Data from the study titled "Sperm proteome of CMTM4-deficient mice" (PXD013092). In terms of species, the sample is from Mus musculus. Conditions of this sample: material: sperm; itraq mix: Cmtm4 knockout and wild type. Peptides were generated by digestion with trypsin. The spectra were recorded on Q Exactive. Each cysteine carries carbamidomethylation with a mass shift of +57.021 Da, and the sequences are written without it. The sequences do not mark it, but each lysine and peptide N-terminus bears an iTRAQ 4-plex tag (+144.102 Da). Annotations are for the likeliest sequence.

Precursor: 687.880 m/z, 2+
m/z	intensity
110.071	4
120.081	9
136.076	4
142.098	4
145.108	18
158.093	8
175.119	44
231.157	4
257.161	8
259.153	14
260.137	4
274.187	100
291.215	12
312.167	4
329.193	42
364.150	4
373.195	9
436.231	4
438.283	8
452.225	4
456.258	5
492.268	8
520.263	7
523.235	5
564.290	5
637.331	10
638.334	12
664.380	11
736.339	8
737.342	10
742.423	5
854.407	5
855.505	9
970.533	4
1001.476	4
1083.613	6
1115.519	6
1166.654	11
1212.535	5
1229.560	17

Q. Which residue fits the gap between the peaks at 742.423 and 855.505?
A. Gap of 113.082 observed, consistent with residue mass 113.084 for leucine or isoleucine (L/I).

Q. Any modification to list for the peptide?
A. Yes. Modification list: oxidation on M1.

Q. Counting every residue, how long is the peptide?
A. It contains 11 residues.

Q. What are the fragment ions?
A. y1 +R 175.119; y7 742.423; y8 +L 855.505; y9 +D 970.533; y10 +I 1083.613; y1-NH3 158.093; b3-CH4SO 456.258; tag ion 145.108

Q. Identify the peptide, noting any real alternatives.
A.
1. M(+15.99)IDLSGNPVLR - 0.98

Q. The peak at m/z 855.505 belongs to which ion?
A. The ion y8 gives the peak at m/z 855.505; it corresponds to the last 8 residues (LSGNPVLR), charge 1+.

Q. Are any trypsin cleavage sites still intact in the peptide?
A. Zero.